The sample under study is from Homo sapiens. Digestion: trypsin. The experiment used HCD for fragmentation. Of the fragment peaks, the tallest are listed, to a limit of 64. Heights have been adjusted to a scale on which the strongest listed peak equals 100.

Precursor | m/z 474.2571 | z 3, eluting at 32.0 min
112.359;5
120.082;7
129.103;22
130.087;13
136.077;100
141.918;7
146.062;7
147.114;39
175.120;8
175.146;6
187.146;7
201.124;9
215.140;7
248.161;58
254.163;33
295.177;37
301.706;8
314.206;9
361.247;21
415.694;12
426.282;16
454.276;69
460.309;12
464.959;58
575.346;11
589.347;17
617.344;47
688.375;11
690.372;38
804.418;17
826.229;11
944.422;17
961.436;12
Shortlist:
- PRLSYNDDVLTK (0.99)
Modifications: none
Monoisotopic mass: 1419.7358 Da
Precursor mass error: +9.6 ppm
Share of listed intensity explained: 76%
Organism: Homo sapiens
Peak assignments: y1-H2O+ = 129.103; y1-NH3+ = 130.087; imm(Y) = 136.077; y1+ = 147.114; b3-H2O++ = 175.120; internal LT-CO = 187.146; internal LS = 201.124; internal LT = 215.140; y2+ = 248.161; b2+ = 254.163; y3+ = 361.247; a4+ = 426.282; b4+ = 454.276; y4+ = 460.309; y5+ = 575.346; a5+ = 589.347; b5+ = 617.344; y6+ = 690.372; y7+ = 804.418; b8-NH3+ = 944.422; b8+ = 961.436